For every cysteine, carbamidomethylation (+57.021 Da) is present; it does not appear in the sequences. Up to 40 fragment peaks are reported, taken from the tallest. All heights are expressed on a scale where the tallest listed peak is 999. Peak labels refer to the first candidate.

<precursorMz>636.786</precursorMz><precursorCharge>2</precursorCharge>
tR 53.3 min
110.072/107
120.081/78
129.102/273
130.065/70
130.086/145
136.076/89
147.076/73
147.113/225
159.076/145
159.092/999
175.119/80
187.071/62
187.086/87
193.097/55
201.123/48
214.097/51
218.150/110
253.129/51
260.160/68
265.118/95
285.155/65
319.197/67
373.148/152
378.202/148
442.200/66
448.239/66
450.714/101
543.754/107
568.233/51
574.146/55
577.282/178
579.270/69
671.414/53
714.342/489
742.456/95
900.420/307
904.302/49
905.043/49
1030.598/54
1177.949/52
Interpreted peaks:
| m/z | ion |
|---|---|
| 147.113 | y1 |
| 218.150 | y2 |
| 319.197 | y3 |
| 448.239 | y4 |
| 577.282 | y5 |
| 714.342 | y6 |
| 900.420 | y7 |
| 450.714 | y7++ |
| 543.754 | y8++ |
| 579.270 | y9++ |
| 187.071 | b2 |
| 373.148 | b3 |
| 129.102 | y1-H2O |
| 130.086 | y1-NH3 |
| 201.123 | y2-NH3 |
| 442.200 | y7-NH3++ |
| 159.076 | a2 |
| 110.072 | H immonium |
| 159.092 | W immonium |
Candidate sequences:
1. DAWWHEETAK 99%
Elemental formula: C58H77N15O18
Monoisotopic mass: 1271.5571 Da
Share of listed intensity explained: 72%
Bond coverage: 9 of 9
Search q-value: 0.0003
Source protein: Acetyl-coenzyme A synthetase (A0A0F7SUN2)
Observed mass: 1271.557 Da

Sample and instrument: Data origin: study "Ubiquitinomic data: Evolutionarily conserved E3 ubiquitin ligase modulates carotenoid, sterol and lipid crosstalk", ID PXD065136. The sample was obtained from Phaffia rhodozyma. Enzymatic digestion was performed using trypsin. Spectra were acquired by HCD fragmentation; the instrument was Q Exactive HF-X.